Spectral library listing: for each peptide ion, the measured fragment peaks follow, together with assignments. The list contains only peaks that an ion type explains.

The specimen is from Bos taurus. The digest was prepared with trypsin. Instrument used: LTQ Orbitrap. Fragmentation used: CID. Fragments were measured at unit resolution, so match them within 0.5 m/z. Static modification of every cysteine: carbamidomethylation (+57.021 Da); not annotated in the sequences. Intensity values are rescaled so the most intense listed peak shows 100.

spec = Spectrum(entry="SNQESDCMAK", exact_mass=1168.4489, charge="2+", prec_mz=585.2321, mz_values=[202.01, 312.73, 349.32, 442.15, 459.30, 475.69, 484.85, 509.28, 661.35, 711.18, 712.34, 822.53, 840.38, 968.52], intensity_values=[7, 13, 12, 13, 19, 39, 22, 10, 9, 100, 15, 7, 69, 13], annotation=["b2", "y5(2+)", "y3", "b4-17", "b4", "y8-18(2+)", "y8(2+)", "y4", "b6", "y6", "y6+i", "y7-18", "y7", "y8"])
Probability correct: 99%